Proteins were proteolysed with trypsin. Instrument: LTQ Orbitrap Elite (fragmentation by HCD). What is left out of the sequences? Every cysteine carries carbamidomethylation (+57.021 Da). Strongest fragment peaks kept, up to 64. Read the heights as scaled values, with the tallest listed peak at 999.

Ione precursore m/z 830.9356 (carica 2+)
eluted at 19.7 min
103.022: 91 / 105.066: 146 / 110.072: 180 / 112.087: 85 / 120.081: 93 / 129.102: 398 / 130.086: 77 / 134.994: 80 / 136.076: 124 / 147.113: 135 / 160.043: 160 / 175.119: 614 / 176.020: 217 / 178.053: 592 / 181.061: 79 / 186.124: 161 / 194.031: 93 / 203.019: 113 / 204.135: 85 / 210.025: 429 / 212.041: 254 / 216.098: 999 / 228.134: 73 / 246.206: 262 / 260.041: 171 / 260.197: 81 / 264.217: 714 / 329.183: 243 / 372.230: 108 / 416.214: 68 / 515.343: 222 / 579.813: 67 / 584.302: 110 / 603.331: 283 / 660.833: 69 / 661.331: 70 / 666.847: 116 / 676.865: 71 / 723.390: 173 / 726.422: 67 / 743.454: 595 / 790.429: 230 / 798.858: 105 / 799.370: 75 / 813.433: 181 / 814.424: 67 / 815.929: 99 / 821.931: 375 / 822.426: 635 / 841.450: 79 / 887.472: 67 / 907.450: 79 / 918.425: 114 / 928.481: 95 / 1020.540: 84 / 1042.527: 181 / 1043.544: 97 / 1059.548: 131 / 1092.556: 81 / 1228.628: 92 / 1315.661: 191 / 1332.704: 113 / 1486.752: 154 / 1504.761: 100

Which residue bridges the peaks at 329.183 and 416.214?
A residue mass of 87.032, that of serine (S), matches the observed gap of 87.031.

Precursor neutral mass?
Take the m/z, subtract 1.00728, multiply what remains by 2, and you get 1659.857 Da.

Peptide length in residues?
Length: 15 residues.

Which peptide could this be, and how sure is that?
SQISSVNSDVEALRR
How sure: 99%

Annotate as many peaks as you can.
imm(R-NH3) 112.087
y1 175.119
b2 216.098
b3 329.183
b4 416.214
y4 515.343
y10^2 579.813
b6-H2O 584.302
y12^2 666.847
y13^2 723.390
y6-NH3 726.422
y6 743.454
parent-H2O^2 821.931
parent-NH3^2 822.426
y7-NH3 841.450
b9 918.425
y8-NH3 928.481
y9-NH3 1042.527
y9 1059.548
y11-NH3 1228.628
y12-NH3 1315.661
b14 1486.752

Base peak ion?
The identity of the m/z 216.098 peak is b2: the first 2 residues (SQ), charge 1+.

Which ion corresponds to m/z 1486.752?
At m/z 1486.752: b14, corresponding to the first 14 residues (SQISSVNSDVEALR), charge 1+.

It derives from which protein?
Myosin phosphatase Rho-interacting protein (MPRIP, Q6WCQ1), residues 793 to 807.

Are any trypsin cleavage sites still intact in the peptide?
1 found, after R14.